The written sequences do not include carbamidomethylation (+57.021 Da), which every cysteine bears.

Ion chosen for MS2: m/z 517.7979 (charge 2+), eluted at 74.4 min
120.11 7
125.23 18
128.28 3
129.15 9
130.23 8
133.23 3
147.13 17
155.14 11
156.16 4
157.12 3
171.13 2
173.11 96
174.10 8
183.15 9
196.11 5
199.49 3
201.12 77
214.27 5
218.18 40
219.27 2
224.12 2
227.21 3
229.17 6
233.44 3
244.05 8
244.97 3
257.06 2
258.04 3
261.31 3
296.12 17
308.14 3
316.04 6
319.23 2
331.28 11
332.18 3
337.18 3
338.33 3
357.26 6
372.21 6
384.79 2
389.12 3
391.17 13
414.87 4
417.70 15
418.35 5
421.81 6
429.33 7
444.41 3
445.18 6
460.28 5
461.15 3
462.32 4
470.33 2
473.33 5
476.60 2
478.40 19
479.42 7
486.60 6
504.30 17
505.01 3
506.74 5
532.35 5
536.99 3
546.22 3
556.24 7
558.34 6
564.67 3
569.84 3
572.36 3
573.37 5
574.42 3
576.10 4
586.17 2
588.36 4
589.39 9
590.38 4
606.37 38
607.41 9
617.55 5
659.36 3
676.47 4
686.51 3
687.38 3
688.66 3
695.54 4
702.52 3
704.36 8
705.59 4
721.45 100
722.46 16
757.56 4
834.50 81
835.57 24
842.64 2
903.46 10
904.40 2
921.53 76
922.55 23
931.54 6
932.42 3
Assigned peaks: 147.13 (y1); 218.18 (y2); 331.28 (y3); 478.40 (y4); 606.37 (y5); 721.45 (y6); 834.50 (y7); 417.70 (y7++); 921.53 (y8); 201.12 (b2); 429.33 (b4); 704.36 (b6); 129.15 (y1-H2O); 589.39 (y5-NH3); 903.46 (y8-H2O); 183.15 (b2-H2O); 296.12 (b3-H2O); 687.38 (b6-NH3); 173.11 (a2); 120.11 (imm(F)); 479.42 (y4 iso1); 590.38 (y5-NH3 iso1); 607.41 (y5 iso1); 722.46 (y6 iso1); 835.57 (y7 iso1); 904.40 (y8-H2O iso1); 922.55 (y8 iso1)
Putative peptide: LSLDQFLAK
Probability: 99%
Modifications: none; Elemental formula: C48H79N11O14; Monoisotopic mass: 1033.5808 Da; Cleavages seen: 8 of 8; Precursor neutral mass: 1033.581 Da; Order not fixed by the main ion series: none

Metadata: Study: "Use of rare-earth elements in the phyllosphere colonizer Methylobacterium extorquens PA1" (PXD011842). Sample from Methylorubrum extorquens PA1. The digesting enzyme was trypsin. Mass spectrometer: Orbitrap Fusion. Fragmentation method: HCD. Low-resolution MS/MS; allow 0.5 m/z on fragment masses.